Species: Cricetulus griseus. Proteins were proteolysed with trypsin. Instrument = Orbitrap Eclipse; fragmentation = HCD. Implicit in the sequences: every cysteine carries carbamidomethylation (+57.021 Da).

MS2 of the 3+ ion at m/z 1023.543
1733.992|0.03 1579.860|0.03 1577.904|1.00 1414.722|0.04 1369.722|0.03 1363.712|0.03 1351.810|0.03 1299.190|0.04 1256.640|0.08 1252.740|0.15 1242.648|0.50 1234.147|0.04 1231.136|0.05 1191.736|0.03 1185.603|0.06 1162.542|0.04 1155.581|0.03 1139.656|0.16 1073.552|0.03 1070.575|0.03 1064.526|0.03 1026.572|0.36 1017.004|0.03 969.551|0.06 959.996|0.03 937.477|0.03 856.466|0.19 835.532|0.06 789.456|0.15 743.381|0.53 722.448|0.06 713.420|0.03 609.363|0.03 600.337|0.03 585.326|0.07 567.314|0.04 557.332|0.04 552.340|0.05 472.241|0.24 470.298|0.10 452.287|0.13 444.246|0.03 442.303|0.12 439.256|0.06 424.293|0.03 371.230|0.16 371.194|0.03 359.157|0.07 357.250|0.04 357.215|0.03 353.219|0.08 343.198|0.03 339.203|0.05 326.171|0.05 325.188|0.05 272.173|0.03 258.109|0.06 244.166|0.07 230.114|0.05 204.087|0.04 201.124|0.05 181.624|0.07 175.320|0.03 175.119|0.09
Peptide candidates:
1. ITQEIPQLLDAASSPLIADEEVLQDLPK + a sodium ion in place of a proton (+21.982 Da) (site open)	very likely
Protein: Neutral cholesterol ester hydrolase 1 (Nceh1, G3H6H1); Residues: 312-339; Organism: Cricetulus griseus; Neutral mass: 3067.607 Da
Fragment ions:
- 230.114: int AAS
- 244.166: y2
- 325.188: b3-H2O
- 326.171: b3-NH3
- 339.203: int IPQ
- 343.198: b3
- 357.215: y6++
- 357.250: y3
- 359.157: int TQE
- 371.194: int QEI
- 444.246: a4
- 452.287: int IPQL
- 472.241: b4
- 557.332: a5
- 567.314: b5-H2O
- 585.326: b5
- 600.337: y5
- 713.420: y6
- 1017.004: y19++
- 1070.575: y9
- 1073.552: y20++
- 1185.603: y10
- 1242.648: y23++
- 1256.640: y11
- 1299.190: y24++
- 1363.712: y25++
- 1369.722: y12
- 1579.860: y14